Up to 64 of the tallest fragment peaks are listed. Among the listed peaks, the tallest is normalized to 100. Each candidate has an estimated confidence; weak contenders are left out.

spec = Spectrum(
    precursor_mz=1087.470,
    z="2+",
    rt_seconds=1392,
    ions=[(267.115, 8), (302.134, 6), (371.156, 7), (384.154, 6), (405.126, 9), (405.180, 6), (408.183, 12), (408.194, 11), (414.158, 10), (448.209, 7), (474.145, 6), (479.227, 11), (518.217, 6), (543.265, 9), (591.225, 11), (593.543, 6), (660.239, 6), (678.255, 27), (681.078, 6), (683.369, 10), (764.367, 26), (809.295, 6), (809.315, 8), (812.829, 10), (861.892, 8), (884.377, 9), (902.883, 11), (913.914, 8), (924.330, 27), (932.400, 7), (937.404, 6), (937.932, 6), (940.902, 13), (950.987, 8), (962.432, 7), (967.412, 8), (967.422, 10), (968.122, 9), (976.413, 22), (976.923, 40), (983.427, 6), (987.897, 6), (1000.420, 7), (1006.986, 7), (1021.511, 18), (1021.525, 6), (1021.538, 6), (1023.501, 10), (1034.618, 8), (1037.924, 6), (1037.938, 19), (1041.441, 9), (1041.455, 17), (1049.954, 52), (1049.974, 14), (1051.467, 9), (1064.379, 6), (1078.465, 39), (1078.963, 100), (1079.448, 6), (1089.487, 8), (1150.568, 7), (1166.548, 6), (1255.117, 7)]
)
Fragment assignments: 408.183 = y5, 479.227 = y6, 764.367 = y8, 1021.511 = y11, 1037.938 = y22++, 302.134 = b3, 591.225 = b6, 678.255 = b7, 809.295 = b8, 924.330 = b9, 940.902 = b20++, 976.413 = b21++, 1049.954 = b22++, 884.377 = y19-H2O++, 371.156 = b4-H2O, 660.239 = b7-H2O, 1064.379 = b11-H2O, 932.400 = b20-NH3++, 967.412 = b21-H2O++, 1041.441 = b22-NH3++, 1078.465 = p-H2O++, 1078.963 = p-NH3++, 405.126 = internal DSSD, 976.923 = b21++ M+1
Candidate sequences:
1. VSDSSDSMDTGAGSIREAGGAFG, almost certain, 99%
Formula: C86H136N26O38S | Cleavages seen: 13 of 22 | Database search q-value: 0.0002 | From protein: ATPase inhibitor, mitochondrial (Atp5if1, O35143) | Taxon: Mus musculus

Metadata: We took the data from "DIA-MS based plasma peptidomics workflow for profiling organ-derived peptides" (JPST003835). The biological material was derived from Mus musculus. No protease digestion was performed before the peptides were measured. The instrument in this experiment was timsTOF HT.